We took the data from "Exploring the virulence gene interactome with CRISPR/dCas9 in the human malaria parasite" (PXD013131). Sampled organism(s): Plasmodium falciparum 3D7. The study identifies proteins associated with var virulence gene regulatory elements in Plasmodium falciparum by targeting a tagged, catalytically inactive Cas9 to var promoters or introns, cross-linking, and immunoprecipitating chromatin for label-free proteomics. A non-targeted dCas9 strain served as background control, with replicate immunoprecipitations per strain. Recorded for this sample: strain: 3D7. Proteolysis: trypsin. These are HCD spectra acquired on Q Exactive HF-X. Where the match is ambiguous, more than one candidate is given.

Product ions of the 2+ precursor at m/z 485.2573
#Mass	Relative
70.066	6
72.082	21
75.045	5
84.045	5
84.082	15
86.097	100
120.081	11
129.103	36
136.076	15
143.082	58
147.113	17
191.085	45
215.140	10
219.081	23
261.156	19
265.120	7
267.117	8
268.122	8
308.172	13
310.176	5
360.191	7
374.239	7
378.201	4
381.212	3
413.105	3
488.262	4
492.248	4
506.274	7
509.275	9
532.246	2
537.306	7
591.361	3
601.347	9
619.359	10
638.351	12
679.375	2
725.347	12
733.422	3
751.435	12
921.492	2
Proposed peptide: SMLTYINK
Probability correct: 0.99
Formula: C43H72N10O13S
Precursor error: -0.1 ppm
Intensity explained: 62%
Protein: Uncharacterized protein (PF3D7_1013300, Q8IJR2)
Residues: 505-512
Taxon: Plasmodium falciparum
Precursor neutral mass: 968.500 Da
Order not fixed by the main ion series: S1-M2
Annotation: 147.11 y1 | 261.16 y2 | 374.24 y3 | 537.31 y4 | 638.35 y5 | 751.44 y6 | 219.08 b2 | 129.10 y1-H2O | 733.42 y6-H2O | 191.09 a2 | 215.14 LT internal | 265.12 TY internal | 360.19 LTY-H2O internal | 378.20 LTY internal | 492.25 TYIN internal | 84.08 imm(K-NH3) | 86.10 imm(L/I) | 136.08 imm(Y)